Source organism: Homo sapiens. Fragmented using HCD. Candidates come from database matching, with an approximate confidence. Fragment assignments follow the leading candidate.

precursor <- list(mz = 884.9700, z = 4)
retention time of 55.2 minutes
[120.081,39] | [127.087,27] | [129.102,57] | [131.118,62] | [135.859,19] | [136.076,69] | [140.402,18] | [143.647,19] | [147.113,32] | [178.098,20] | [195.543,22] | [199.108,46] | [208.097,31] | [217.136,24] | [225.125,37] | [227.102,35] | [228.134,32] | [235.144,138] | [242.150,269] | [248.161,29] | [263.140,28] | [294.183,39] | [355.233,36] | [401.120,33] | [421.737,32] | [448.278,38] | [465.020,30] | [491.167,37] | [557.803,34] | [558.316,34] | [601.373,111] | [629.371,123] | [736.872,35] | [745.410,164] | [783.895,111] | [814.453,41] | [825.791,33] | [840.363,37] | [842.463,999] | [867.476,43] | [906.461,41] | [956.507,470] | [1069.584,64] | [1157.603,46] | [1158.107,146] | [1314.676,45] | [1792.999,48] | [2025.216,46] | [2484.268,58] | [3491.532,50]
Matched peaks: y1 = 147.113 | y2 = 248.161 | y4 = 448.278 | y7 = 745.410 | y8 = 842.463 | y8++ = 421.737 | y9 = 956.507 | y10 = 1069.584 | y1-H2O = 129.102 | int(EP-CO) = 199.108 | int(EP) = 227.102 | int(LN) = 228.134 | int(IQ) = 242.150
Putative peptide: HRALHPREPLPPIQQHIWNM[+15.9949]LNPPAEVTTK
Est. probability: 35%
Runners-up: H[+15.9949]RALHPREPLPPIQQHIWNMLNPPAEVTTK (10%); HRALH[+15.9949]PREPLPPIQQHIWNMLNPPAEVTTK (10%)